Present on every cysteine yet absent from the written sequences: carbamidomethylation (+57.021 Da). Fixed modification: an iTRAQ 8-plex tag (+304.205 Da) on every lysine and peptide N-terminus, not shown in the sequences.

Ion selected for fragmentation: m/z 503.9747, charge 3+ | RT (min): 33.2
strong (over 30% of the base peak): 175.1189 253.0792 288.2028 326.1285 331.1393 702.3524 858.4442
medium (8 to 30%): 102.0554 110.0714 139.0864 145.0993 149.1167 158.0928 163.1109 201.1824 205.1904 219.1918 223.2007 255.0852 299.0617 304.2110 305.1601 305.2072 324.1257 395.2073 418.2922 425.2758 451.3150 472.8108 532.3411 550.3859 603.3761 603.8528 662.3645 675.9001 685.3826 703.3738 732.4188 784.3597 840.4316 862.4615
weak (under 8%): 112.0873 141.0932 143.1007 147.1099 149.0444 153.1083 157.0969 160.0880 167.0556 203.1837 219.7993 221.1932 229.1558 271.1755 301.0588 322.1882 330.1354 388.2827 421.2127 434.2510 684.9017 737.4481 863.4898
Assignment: LNAEVEVK, probability 0.90
Share of listed intensity explained: 9% | Cleavages seen: 6 of 7 | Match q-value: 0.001 | From protein: TEP1-F (C7M84_021514, A0A3R7PBU1) | Residues: 441-448
Peak annotations: 102.0554 Imm-E, 418.2922 b1, 451.3150 y1, 532.3411 b2, 550.3859 y2, 603.3761 b3, 732.4188 b4

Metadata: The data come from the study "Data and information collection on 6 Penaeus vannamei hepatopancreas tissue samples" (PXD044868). The sample material stems from Penaeus vannamei. Digestion enzyme: trypsin. Instrument for these spectra: Q Exactive HF.